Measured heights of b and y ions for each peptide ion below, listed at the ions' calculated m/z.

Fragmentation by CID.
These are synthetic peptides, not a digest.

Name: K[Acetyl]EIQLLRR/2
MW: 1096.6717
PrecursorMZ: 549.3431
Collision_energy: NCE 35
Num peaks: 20
175.119 210 y1
271.153 30 b4++
300.155 280 b2
327.695 20 b5++
331.220 50 y2
343.227 30 y5++
384.237 50 b6++
399.769 999 y6++
413.239 210 b3
444.304 50 y3
462.287 60 b7++
464.290 90 y7++
541.298 929 b4
557.388 40 y4
654.382 90 b5
685.447 40 y5
767.466 40 b6
798.531 30 y6
923.567 500 b7
927.573 10 y7

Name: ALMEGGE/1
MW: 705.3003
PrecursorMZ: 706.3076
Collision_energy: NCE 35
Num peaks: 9
205.082 40 y2
262.103 50 y3
316.169 120 b3
391.146 480 y4
445.212 619 b4
502.233 380 b5
522.186 999 y5
559.254 709 b6
635.271 30 y6

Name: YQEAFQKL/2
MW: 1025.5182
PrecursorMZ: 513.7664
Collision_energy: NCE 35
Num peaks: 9
260.197 77 y2
388.255 128 y3
448.219 999 b7++
492.209 26 b4
535.324 179 y4
606.361 102 y5
735.404 77 y6
767.336 26 b6
895.431 77 b7

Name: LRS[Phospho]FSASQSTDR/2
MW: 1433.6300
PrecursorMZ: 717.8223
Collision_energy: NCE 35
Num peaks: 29
270.192 120 b2
290.146 20 y2
347.162 370 y6++
371.668 999 b6++
382.680 30 y7++
391.194 40 y3
415.184 10 b7++
426.196 30 y8++
437.191 70 b3
478.226 140 y4
479.213 10 b8++
499.731 20 y9++
522.729 20 b9++
573.253 30 b10++
584.259 30 b4
606.284 50 y5
630.766 20 b11++
661.280 160 y11++
671.291 120 b5
693.316 210 y6
742.328 40 b6
764.353 190 y7
829.360 30 b7
851.385 220 y8
957.419 60 b8
998.454 350 y9
1145.499 10 b10
1165.452 100 y10
1260.526 210 b11